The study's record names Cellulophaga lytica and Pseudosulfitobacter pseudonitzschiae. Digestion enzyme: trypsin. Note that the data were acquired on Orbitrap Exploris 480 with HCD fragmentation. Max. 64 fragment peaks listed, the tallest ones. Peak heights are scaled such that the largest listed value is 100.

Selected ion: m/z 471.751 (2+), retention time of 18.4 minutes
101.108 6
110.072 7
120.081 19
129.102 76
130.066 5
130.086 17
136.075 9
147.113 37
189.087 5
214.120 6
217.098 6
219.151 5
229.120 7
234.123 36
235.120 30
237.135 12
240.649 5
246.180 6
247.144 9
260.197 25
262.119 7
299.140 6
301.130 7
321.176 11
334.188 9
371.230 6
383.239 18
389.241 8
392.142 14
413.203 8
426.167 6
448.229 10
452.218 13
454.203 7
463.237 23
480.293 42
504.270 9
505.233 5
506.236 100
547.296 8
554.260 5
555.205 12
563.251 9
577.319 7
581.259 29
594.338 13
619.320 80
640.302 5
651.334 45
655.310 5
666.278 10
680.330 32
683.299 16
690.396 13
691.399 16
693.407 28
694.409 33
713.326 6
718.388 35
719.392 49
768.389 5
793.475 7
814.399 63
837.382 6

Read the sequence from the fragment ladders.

The precursor sits at m/z 471.751 with charge 2+, so the neutral mass is 941.487 Da.

Start at 19.018 (water plus a proton) and follow the y series from the C-terminus:
y1 147.113: +128.095 = K
y2 260.197: +113.084 = L/I
y3 389.241: +129.044 = E
y4 504.270: +115.029 = D
y5 651.334: +147.064 = F
y6 814.399: +163.065 = Y
Final y -> MH+: 128.10 = K

The b-ion series, read from the N-terminus, with a start of 1.007 (one proton):
b ion 554.260: +553.253 = a gap, not read here
b ion 683.299: +129.039 = E
End of the b ladder to MH+ - H2O: 241.19 = tentatively K + L/I, order unknown

The match is KYFDEIK (calculated mass 941.486 Da). The mass differences alone cannot distinguish L from I.

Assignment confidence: fairly high, 95%
Also possible: KYFDELK, very low, 5%
Ions assigned (top candidate): y1 147.113; y2 260.197; y3 389.241; y4 504.270; y5 651.334; y6 814.399; b4 554.260; b5 683.299; y1-H2O 129.102; y1-NH3 130.086; y3-H2O 371.230; b5-NH3 666.278; a1 101.108; a5 655.310; precursor-NH3(2+) 463.237; internal YFD 426.167; internal YFDE 555.205; imm(F) 120.081; imm(Y) 136.075
Likely co-fragmented peptide: RYADLVVNPHVK, charge 3, m/z 470.93; its peaks: y2 246.180; y3 383.239; y4 480.293; b4 506.236; y5 594.338; b5 619.320; y6 693.407; b6 718.388